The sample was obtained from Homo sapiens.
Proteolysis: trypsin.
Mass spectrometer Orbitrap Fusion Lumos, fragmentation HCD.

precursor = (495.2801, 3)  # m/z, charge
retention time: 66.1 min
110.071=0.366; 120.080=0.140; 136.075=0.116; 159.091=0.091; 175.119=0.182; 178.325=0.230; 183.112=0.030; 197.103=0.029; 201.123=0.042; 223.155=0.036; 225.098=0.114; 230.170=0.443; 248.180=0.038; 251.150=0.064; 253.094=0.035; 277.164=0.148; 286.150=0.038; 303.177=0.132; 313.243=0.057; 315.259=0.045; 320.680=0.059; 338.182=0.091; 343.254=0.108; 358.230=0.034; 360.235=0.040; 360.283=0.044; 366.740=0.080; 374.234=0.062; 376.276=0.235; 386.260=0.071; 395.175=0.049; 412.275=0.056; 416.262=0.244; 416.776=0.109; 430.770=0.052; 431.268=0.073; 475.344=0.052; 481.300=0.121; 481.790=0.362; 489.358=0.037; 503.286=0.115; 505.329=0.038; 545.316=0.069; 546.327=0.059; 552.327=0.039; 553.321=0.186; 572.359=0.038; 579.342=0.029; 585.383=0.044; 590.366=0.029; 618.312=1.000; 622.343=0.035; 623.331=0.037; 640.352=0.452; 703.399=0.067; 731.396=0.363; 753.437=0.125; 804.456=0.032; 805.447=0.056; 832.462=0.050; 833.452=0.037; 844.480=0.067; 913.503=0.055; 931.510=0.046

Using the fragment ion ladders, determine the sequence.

From precursor m/z 495.2801 and charge 3+, the neutral mass comes to 1482.818 Da.

Start at 19.018 (water plus a proton) and follow the y series from the C-terminus:
y1 175.119: +156.101 = R
y2 303.177: +128.058 = Q
y3 416.262: +113.085 = L/I
y4 553.321: +137.059 = H
y5 640.352: +87.031 = S
y6 753.437: +113.085 = L/I
How far from the last y ion to MH+? 730.39 = a gap, left open

Series: b; read from: N-terminus; start: a proton (1.007):
b1 343.254: +342.247 = L/I with the terminal +229.16
b2 503.286: +160.032 = C(+57.02)
b3 618.312: +115.026 = D
b4 731.396: +113.084 = L/I
b5 844.480: +113.084 = L/I
b6 931.510: +87.030 = S

The assignment is (tmt)-LC(cam)DLLSHLQR, and calculation gives its mass as 1482.818 Da. Note that the steps do not separate L from I.

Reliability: firm, 99%
Ion assignments: 110.071 immonium H | 175.119 y(1) | 183.112 LS-H2O internal | 197.103 SH-CO internal | 201.123 LS internal | 223.155 HL-CO internal | 225.098 SH internal | 230.170 intact tag | 251.150 HL internal | 277.164 y(4)++ | 286.150 y(2)-NH3 | 303.177 y(2) | 315.259 a(1) | 320.680 y(5)++ | 338.182 LSH internal | 343.254 b(1) | 416.262 y(3) | 503.286 b(2) | 553.321 y(4) | 618.312 b(3) | 622.343 y(5)-H2O | 623.331 y(5)-NH3 | 640.352 y(5) | 703.399 a(4) | 731.396 b(4) | 753.437 y(6) | 844.480 b(5) | 913.503 b(6)-H2O | 931.510 b(6)